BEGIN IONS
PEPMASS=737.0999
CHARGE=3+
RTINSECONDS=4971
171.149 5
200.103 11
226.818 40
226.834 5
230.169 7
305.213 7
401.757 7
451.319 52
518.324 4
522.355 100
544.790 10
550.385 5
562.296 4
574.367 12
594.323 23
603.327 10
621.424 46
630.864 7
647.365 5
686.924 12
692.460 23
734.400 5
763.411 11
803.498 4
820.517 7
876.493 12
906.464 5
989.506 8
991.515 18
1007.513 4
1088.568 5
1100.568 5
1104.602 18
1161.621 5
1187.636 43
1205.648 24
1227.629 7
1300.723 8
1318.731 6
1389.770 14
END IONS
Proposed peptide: VVDQLAHIDLTLAQAVAK(tmtpro) - secure, 99%
Precursor mass error: -1.1 ppm; Intensity explained: 73%; Backbone bonds with an ion: 11 of 17; Stretches of unproven order: V1-H7
Labelled peaks: 451.319 is y1; 522.355 is y2; 621.424 is y3; 692.460 is y4; 820.517 is y5; 763.411 is b7; 876.493 is b8; 991.515 is b9; 1104.602 is b10; 1205.648 is b11; 603.327 is b11++; 1318.731 is b12; 1389.770 is b13; 803.498 is y5-NH3; 1187.636 is b11-H2O; 594.323 is b11-H2O++; 1300.723 is b12-H2O; 171.149 is a2; 200.103 is internal AQ; 305.213 is intact tag

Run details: Proteolysis was carried out with trypsin. Instrument of acquisition: Orbitrap Fusion Lumos.